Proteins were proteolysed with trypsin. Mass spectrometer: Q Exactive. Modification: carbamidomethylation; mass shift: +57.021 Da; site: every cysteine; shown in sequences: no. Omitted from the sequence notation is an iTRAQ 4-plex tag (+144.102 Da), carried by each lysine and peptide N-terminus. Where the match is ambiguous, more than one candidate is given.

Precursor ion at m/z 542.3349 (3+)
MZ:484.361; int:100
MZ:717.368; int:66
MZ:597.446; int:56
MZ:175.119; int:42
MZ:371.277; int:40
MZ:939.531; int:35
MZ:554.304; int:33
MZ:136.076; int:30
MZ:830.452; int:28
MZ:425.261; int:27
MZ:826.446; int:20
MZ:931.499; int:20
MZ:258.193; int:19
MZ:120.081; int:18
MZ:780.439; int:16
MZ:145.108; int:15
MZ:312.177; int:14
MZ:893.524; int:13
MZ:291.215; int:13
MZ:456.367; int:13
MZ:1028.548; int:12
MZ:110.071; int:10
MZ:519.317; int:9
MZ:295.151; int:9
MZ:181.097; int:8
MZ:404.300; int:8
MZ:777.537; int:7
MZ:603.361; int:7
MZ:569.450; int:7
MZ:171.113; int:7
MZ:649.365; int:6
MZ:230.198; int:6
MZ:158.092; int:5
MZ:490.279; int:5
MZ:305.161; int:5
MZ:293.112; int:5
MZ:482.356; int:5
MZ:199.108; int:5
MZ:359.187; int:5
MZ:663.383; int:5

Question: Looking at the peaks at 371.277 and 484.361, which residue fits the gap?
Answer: Taking the difference yields 113.084, in agreement with leucine or isoleucine (L/I), residue mass 113.084.

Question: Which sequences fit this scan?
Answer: {"LILLPTLYEIHR": 0.99}

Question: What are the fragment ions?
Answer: imm(H) 110.071 | imm(Y) 136.076 | intact tag 145.108 | y1-NH3 158.092 | int PT-CO 171.113 | y1 175.119 | int PT-H2O 181.097 | int PT 199.108 | a1 230.198 | b1 258.193 | int YE 293.112 | y2-NH3 295.151 | y2 312.177 | y5^2 359.187 | b2 371.277 | y3 425.261 | a3 456.367 | b3 484.361 | y4 554.304 | a4 569.450 | b4 597.446 | y5 717.368 | b6-H2O 777.537 | y6 830.452 | y7 931.499 | y8 1028.548

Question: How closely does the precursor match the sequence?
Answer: The deviation from the calculated m/z of 542.3351 is -0.3 ppm.

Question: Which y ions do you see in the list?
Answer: y1, y2, y3, y4, y5, y6, y7 and y8.

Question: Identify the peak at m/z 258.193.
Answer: That's b1 at m/z 258.193, in other words the first residue (L), charge 1+.